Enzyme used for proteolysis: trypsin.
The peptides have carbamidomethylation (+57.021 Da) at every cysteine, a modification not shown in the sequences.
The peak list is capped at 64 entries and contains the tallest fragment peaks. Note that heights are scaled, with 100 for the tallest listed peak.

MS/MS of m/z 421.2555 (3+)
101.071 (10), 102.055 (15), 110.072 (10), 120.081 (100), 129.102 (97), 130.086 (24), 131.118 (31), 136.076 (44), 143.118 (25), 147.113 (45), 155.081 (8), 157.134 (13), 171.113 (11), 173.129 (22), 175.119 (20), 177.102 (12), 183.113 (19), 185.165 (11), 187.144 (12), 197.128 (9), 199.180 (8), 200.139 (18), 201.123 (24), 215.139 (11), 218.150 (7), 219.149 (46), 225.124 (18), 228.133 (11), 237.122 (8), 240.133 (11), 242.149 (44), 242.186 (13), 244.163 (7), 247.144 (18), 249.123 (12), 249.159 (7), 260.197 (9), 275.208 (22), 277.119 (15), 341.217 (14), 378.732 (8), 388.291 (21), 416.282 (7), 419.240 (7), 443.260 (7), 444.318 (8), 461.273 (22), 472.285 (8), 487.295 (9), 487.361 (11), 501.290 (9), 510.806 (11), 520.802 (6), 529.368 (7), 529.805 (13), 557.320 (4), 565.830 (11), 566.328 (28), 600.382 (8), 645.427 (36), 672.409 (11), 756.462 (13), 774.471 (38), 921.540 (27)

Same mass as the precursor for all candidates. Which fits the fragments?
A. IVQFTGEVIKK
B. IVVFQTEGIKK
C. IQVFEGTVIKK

Result: C, IQVFEGTVIKK.

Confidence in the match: near certain, 99%
Explained peaks:
120.08  imm(F)
129.10  y(1)-H2O
219.15  int. VF-CO
147.11  y(1)
242.15  b(2)
774.47  y(7)
645.43  y(6)
566.33  y(10)-NH3^2
921.54  y(8)
130.09  y(1)-NH3
201.12  int. TV
173.13  int. TV-CO
461.27  y(8)^2
275.21  y(2)
388.29  y(3)
183.11  int. TV-H2O
247.14  int. VF
200.14  int. QV-CO
225.12  b(2)-NH3
102.06  imm(E)
277.12  int. FE
341.22  b(3)
756.46  y(7)-H2O
242.19  int. IK
249.12  int. FE-CO
565.83  y(10)-H2O^2
487.36  y(4)
510.81  y(9)^2
228.13  int. QV
101.07  imm(Q)
378.73  y(7)-H2O^2